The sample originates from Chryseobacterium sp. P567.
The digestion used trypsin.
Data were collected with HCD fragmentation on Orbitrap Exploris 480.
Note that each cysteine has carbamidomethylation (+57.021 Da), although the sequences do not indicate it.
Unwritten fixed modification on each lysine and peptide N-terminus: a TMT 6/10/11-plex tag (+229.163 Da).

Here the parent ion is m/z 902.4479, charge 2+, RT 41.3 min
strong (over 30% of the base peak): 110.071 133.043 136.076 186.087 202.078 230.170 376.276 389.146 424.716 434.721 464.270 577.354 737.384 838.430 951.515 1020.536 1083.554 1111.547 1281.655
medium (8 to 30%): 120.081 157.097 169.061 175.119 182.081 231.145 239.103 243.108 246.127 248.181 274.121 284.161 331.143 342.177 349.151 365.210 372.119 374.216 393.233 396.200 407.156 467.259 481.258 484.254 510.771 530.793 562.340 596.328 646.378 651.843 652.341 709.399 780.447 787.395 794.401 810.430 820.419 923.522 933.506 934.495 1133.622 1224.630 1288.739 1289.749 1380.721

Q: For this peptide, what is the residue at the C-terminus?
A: Tyrosine (Y).

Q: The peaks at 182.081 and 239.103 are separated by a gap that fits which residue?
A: The gap amounts to 57.022; the matching residue is glycine (G) at residue mass 57.021.

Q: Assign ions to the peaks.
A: {"b7+": 1111.547, "b6+": 951.515, "b5+": 838.430, "cleaved tag": 230.170, "b4+": 737.384, "b9+": 1281.655, "b3+": 577.354, "a7+": 1083.554, "imm(Y)": 136.076, "b2+": 464.270, "imm(C(cam))": 133.043, "y4-NH3+": 407.156, "y1+": 182.081, "b5-H2O+": 820.419, "b8+": 1224.630, "b1+": 393.233, "internal CIG": 331.143, "y3-H2O+": 349.151, "b6-H2O+": 933.506, "internal GQG": 243.108, "y2+": 239.103, "internal GVGQ": 342.177, "b10+": 1380.721, "a6+": 923.522}

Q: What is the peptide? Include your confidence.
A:
1. YALCTLCIGVGQGY (confident)

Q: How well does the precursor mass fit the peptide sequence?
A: theoretical_mz=902.4522; error=-4.7 ppm.

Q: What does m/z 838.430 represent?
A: That peak, m/z 838.430, is b5+: the first 5 residues (YALCT), charge 1+.

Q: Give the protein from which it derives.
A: Beta-ketoadipyl-CoA thiolase (pcaF, A0AAD0YYA5, Chryseobacterium indologenes), residues 381 to 394 (other genes whose proteins hold it: 3).

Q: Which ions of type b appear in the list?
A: b1, b2, b3, b4, b5, b6, b7, b8, b9 and b10.